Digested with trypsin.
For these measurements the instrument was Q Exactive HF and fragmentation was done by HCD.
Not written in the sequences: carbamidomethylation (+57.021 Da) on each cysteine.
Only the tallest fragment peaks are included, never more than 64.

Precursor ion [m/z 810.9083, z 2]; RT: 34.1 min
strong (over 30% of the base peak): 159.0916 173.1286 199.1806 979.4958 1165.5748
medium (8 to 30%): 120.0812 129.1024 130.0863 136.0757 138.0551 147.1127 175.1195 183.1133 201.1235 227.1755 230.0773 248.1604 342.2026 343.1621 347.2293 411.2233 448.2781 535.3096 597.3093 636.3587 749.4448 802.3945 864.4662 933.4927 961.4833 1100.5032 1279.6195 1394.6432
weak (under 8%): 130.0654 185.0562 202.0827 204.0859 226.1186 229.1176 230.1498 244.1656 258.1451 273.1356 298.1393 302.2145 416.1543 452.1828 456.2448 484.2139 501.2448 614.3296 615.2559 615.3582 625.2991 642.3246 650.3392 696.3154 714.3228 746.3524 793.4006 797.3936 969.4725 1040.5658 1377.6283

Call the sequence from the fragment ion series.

Precursor (2+) at m/z 810.9083: neutral mass 1619.802 Da.

y-ion ladder, read starting at the C-terminus, from H2O plus a proton (19.018):
y1 147.1127: +128.0949 = K
y2 248.1604: +101.0477 = T
y3 347.2293: +99.0689 = V
y4 448.2781: +101.0488 = T
y5 535.3096: +87.0315 = S
y6 636.3587: +101.0491 = T
y7 749.4448: +113.0861 = L/I
y8 864.4662: +115.0214 = perhaps D
y9 979.4958: +115.0296 = D
y10 1165.5748: +186.0790 = W
y11 1279.6195: +114.0447 = N
y12 1394.6432: +115.0237 = D
Beyond the last y ion, up to the whole peptide (MH+): 226.17 = perhaps L/I + L/I

b series, N-terminal residue first, counted from a proton (1.007):
b2 227.1755: +226.1682 = perhaps L/I + L/I
b3 342.2026: +115.0271 = D
b4 456.2448: +114.0422 = N
b5 642.3246: +186.0798 = W

That gives <226.1682>DNWD<115.0214>LTSTVTK; these steps do not settle the rest. L is written for L/I.

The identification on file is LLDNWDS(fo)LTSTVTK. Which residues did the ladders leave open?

226.1682 = LL (calculated 226.168)
115.0214 = S(fo) (calculated 115.027)
Calculated mass 1619.804 Da; observed 1619.802 Da.

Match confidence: 90%
Marked peaks: 129.1024: y1-H2O; 130.0863: y1-NH3; 147.1127: y1; 159.0916: W immonium; 173.1286: internal TV-CO; 183.1133: internal TV-H2O; 199.1806: a2; 201.1235: internal TV; 202.0827: internal DN-CO; 227.1755: b2; 229.1176: internal LD; 230.0773: internal DN; 230.1498: y2-H2O; 248.1604: y2; 342.2026: b3; 343.1621: internal LDN; 347.2293: y3; 416.1543: internal DNW; 448.2781: y4; 456.2448: b4; 535.3096: y5; 614.3296: a5; 625.2991: b5-NH3; 636.3587: y6; 642.3246: b5; 749.4448: y7; 802.3945: prec-NH3++; 864.4662: y8; 961.4833: y9-H2O; 979.4958: y9; 1165.5748: y10; 1279.6195: y11; 1377.6283: y12-NH3; 1394.6432: y12